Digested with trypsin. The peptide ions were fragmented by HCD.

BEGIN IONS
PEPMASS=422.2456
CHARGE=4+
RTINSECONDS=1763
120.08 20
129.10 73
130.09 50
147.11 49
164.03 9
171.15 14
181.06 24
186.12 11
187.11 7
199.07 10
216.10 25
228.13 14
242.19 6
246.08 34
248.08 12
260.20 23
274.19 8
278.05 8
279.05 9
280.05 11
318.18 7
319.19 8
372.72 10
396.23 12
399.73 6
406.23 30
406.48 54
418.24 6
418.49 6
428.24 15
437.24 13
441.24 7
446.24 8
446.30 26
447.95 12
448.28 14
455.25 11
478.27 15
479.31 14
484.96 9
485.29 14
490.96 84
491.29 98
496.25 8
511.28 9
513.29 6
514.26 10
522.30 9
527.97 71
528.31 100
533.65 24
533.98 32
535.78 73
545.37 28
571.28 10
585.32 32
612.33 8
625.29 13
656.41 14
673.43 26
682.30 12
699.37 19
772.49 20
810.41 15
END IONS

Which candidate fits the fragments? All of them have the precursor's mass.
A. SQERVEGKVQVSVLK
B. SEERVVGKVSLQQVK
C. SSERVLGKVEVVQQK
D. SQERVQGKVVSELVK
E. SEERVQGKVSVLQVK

A, that is, SQERVEGKVQVSVLK. Matches among the b and y ions: 11 for A, 2 for B, 2 for C, 5 for D and 5 for E.

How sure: confident, 99%
Fragment matches:
491.29 y13+++ iso1
490.96 y13+++
129.10 y1-H2O
130.09 y1-NH3
147.11 y1
533.98 y14+++ iso1
545.37 y5
673.43 y6
446.30 y4
216.10 b2
533.65 y14+++
260.20 y2
772.49 y7
479.31 y9++
448.28 y12+++ iso1
447.95 y12+++
199.07 b2-NH3
612.33 b11-NH3++
242.19 y2-H2O